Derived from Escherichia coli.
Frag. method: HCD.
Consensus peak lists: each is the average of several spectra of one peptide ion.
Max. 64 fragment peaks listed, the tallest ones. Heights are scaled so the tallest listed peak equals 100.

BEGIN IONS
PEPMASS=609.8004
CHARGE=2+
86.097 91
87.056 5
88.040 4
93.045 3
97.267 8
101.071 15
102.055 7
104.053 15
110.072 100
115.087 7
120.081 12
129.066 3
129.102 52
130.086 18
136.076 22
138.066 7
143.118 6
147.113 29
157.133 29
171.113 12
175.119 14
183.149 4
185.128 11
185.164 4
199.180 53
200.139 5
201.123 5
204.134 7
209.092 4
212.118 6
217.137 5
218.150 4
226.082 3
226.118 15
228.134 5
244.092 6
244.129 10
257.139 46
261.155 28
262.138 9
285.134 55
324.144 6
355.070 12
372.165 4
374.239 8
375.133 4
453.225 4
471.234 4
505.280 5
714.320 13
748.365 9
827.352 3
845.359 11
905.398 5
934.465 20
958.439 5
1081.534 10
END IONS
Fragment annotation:
imm. L/I: 86.097
imm. N: 87.056
imm. Q: 101.071
imm. M: 104.053
imm. H: 110.072
imm. F: 120.081
y1-H2O: 129.102
y1-NH3: 130.086
y1: 147.113
internal IN-CO: 200.139
internal IN: 228.134
internal N[Deamidated]Q: 244.092
y2-NH3: 244.129
a2: 257.139
y2: 261.155
b2: 285.134
b3: 372.165
y3: 374.239
internal N[Deamidated]QM: 375.133
b4-H2O: 453.225
b4: 471.234
y4: 505.280
b6: 714.320
y6: 748.365
b7-H2O: 827.352
b7: 845.359
y8: 934.465
b8: 958.439
y9: 1081.534
Matches:
1) HFSVN[Deamidated]QMINK (prob. 99%)
Elemental formula: C53H83N15O16S
Theoretical neutral mass: 1217.5863 Da
Intensity explained: 68%
Bond coverage: 8 of 9
Species: Escherichia coli
Stretches of unproven order: N5-Q6